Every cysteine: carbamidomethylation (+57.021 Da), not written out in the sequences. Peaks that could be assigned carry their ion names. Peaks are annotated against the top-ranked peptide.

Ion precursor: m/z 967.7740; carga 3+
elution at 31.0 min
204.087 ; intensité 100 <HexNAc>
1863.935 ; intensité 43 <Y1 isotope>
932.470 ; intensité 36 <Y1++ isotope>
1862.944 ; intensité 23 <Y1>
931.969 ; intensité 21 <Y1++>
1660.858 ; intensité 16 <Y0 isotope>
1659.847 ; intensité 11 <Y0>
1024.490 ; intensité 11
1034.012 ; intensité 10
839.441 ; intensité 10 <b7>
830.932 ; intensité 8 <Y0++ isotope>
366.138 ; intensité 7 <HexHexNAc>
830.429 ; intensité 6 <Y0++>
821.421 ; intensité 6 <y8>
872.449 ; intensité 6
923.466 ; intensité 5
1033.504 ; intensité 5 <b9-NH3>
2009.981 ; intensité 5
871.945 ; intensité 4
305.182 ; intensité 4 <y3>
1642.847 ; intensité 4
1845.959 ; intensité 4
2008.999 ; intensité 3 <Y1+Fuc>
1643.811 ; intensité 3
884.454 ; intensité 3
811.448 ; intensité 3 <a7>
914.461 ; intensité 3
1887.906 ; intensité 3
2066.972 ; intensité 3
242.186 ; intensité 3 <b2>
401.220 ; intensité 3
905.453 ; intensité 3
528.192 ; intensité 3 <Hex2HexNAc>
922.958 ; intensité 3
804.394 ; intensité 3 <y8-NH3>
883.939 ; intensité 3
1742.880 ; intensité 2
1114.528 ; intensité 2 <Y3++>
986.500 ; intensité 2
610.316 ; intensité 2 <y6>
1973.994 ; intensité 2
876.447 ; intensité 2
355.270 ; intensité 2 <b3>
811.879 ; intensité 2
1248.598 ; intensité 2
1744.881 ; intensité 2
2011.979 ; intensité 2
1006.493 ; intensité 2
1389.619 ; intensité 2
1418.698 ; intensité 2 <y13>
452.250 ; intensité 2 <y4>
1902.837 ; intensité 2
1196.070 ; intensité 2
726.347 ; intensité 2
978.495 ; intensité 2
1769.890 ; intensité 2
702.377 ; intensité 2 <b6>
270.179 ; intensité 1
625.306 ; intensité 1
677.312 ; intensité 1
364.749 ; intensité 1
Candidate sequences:
- IKIMESHPN[+1241.4545]GTFSAK - 90%
Molecular formula: C121H197N23O56S | Precursor mass error: +0.2 ppm | Share of listed intensity explained: 74% | Backbone bonds with an ion: 7 of 14 | Residues the ladder does not order: I1-K2, M4-S6, P8-N9, G10-T11, S13-K15

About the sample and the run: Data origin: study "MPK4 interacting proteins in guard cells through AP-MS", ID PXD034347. Organism(s): Arabidopsis thaliana. Sample conditions: treatment: bait: anti-FLAG immunoprecipitation; extract: anti-FLAG immunoprecipitate. Cleavage enzyme: trypsin. Acquisition: HCD on Q Exactive.